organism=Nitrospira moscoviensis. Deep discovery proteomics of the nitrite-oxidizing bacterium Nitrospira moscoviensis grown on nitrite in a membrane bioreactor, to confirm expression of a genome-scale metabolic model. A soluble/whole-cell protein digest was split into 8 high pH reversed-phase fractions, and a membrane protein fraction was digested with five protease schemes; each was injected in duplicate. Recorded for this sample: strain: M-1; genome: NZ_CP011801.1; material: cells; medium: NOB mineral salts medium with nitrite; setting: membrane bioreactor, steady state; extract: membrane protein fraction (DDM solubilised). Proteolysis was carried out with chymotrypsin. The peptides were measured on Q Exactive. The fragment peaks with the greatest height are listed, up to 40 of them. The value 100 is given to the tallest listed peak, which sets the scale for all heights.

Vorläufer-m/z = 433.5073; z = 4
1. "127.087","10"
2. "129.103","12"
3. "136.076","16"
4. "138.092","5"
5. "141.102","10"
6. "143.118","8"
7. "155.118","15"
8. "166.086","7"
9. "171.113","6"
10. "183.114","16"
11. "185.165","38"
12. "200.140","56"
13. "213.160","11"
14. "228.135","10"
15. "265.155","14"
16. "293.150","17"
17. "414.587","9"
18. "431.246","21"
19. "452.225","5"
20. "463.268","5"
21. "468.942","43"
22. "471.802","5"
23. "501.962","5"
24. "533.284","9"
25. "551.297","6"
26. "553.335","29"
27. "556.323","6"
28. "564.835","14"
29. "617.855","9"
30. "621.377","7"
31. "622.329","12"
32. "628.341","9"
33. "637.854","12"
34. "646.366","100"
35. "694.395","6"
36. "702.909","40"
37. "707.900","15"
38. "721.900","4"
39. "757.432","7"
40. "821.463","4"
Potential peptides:
* NLVLGEKRAKAVRNY - 0.99
Chemical formula: C76H131N25O21
Calculated mass: 1729.9951 Da
Mass error: +2.9 ppm
Backbone bonds with an ion: 9 of 14
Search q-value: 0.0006
Organism: Nitrospira moscoviensis
Observed mass: 1730.000 Da
Order taken from the database: N1-L2, K7-R8, A9-K10, R13-Y15
Fragment assignments:
ion	m/z
imm(Y)	136.076
internal LG-CO	143.118
internal LG	171.113
internal LV-CO	185.165
a(2)	200.140
internal LV	213.160
b(2)	228.135
y(11)+++	431.246
y(3)	452.225
y(12)+++	468.942
y(13)+++	501.962
y(4)-H2O	533.284
y(4)	551.297
y(9)++	553.335
y(10)++	617.855
y(5)	622.329
y(11)-NH3++	637.854
y(11)++	646.366
y(12)-NH3++	694.395
y(12)++	702.909
y(7)	821.463